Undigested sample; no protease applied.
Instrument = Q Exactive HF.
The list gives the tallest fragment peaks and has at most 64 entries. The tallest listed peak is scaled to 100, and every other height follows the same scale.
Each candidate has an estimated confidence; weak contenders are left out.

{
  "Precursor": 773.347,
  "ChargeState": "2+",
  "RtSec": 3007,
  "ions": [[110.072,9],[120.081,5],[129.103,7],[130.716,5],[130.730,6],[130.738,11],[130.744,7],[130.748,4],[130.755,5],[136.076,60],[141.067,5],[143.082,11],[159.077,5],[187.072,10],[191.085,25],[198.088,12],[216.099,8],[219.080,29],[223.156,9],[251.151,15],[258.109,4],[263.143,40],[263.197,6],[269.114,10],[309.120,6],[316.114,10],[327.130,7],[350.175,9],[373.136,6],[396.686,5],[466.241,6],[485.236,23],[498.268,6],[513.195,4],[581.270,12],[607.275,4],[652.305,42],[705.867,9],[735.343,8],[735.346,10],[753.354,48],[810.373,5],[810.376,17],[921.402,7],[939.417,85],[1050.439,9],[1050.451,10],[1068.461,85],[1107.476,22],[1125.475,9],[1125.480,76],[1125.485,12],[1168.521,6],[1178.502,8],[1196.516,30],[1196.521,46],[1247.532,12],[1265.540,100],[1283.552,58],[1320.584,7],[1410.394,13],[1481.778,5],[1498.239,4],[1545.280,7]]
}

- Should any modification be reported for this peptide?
  No, nothing to report.

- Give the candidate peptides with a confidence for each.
  1. HISQDATGEEGASML - 99%

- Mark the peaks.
  1265.540,b13-18
939.417,b9
1068.461,b10
1125.480,b11
1283.552,b13
753.354,b7
652.305,b6
263.143,y2
1196.516,b12
219.080,SM internal
191.085,SM-28 internal
1107.476,b11-18
251.151,b2
581.270,b5
198.088,SQ-18 internal
1050.451,b10-18
187.072,DA internal
316.114,GEE internal
350.175,y3
223.156,a2
110.072,imm H
735.343,b7-18
1178.502,b12-18
216.099,SQ internal
921.402,b9-18
373.136,GEEG internal
466.241,b4
1168.521,a12
810.373,b8
159.077,TG internal
141.067,TG-18 internal
396.686,b8-18^2
607.275,y6
258.109,EGA internal

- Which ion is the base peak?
  What appears at m/z 1265.540 is b13-18, namely the first 13 residues (HISQDATGEEGAS), charge 1+ after loss of water.